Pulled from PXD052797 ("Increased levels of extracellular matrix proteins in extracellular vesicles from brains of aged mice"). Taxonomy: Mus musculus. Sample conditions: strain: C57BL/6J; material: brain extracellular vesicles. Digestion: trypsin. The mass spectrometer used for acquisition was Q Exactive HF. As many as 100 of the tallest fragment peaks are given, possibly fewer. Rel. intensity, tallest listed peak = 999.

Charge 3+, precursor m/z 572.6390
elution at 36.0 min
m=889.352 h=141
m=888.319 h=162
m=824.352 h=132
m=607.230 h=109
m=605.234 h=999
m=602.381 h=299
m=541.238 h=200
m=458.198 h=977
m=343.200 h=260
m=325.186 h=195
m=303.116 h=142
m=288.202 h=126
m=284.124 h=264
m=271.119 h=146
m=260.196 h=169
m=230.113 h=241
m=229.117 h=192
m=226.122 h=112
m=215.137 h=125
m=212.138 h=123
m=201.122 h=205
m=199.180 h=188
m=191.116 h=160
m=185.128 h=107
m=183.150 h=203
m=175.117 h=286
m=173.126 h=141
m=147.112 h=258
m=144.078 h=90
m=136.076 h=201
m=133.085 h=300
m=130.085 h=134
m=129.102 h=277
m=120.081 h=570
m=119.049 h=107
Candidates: {"RGEDM(ox)PADILTQILK": "highly likely"}
Modified residues: oxidation on M5; Chemical formula: C73H126N20O25S; Calculated monoisotopic mass: 1714.8924 Da; Precursor mass error: +1.6 ppm; Cleavages seen: 5 of 14; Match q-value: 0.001; Protein: Cholesterol 24-hydroxylase (Cyp46a1, Q9WVK8); Precursor neutral mass: 1714.895 Da
Interpreted peaks: y1-H2O at 129.10; y1-NH3 at 130.09; y1 at 147.11; y2 at 260.20; internal PAD at 284.12; b5++ at 303.12; b4 at 458.20; y5 at 602.38; b5 at 605.23; b8-CH4SO at 824.35